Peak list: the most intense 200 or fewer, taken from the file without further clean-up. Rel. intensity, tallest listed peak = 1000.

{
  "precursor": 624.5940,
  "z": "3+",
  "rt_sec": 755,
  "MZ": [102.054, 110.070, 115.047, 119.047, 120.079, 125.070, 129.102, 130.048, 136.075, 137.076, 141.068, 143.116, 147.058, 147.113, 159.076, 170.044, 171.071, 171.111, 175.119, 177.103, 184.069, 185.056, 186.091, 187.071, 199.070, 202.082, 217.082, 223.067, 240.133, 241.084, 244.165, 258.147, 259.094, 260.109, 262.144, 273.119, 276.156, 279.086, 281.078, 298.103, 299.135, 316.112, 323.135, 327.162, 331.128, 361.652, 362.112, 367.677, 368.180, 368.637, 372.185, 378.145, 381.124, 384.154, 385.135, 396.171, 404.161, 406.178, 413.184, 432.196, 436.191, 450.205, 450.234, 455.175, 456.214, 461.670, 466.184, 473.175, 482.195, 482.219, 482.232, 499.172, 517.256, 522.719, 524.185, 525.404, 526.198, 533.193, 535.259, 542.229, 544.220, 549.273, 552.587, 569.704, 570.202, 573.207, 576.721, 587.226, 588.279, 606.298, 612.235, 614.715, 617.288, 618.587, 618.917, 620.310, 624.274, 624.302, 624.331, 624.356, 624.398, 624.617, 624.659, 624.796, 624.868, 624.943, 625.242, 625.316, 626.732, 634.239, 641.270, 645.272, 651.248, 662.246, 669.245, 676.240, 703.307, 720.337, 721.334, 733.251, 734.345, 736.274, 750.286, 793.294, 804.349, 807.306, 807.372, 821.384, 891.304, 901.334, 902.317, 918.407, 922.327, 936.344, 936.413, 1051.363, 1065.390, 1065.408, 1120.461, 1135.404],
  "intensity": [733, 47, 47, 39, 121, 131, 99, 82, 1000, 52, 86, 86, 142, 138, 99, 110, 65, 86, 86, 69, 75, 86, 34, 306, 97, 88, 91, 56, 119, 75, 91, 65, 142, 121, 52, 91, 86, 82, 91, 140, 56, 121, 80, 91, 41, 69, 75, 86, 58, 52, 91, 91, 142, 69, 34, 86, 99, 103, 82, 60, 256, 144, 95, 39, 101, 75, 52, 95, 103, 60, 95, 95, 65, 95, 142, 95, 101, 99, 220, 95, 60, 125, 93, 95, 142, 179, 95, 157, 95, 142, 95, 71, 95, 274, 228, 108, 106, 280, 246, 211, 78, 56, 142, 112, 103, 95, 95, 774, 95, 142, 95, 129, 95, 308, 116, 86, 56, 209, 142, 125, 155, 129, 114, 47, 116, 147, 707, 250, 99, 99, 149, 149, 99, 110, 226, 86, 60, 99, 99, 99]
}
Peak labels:
102.054  imm E
129.102  y(1)-H2O+
136.075  imm Y
147.113  y(1)+
258.147  y(2)-H2O+
273.119  int SNA
276.156  y(2)+
298.103  int GEE-H2O
299.135  b(3)+
316.112  int GEE
331.128  int ESN
362.112  int SNC[Carbamidomethyl]
367.677  y(6)++
368.180  y(6)++ 13C
381.124  int C[Carbamidomethyl]YG
413.184  b(4)+
432.196  y(3)-H2O+
450.205  y(3)+
549.273  y(4)+
573.207  b(5)+
618.587  precursor-H2O+++
618.917  precursor-H2O+++ 13C
620.310  y(5)+
641.270  y(11)-H2O++
734.345  y(6)+
736.274  b(6)+
793.294  b(7)+
804.349  y(7)-NH3+
821.384  y(7)+
922.327  b(8)+
1051.363  b(9)+
Sequence: NPSNC[Carbamidomethyl]YGEESNAVC[Propionamide]EK, 90%
Modified residues: carbamidomethylation on C5 and propionamide on C14 | Share of listed intensity explained: 28% | Source protein: Alpha-2-macroglobulin (A2M, Q7SIH1) | Position in protein: 274-289 | Species: Bos taurus | Precursor neutral mass: 1870.760 Da

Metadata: Sample species: Homo sapiens. The sample: strain: SH-SY5Y; material: culture medium (secretome); differentiation: retinoic acid and BDNF; dose: 100 µg/mL; medium: DMEM with 10% FBS; method: nanoLC ZenoTOF 7600 DDA. Digestion enzyme: trypsin. Ions fragmented via HCD.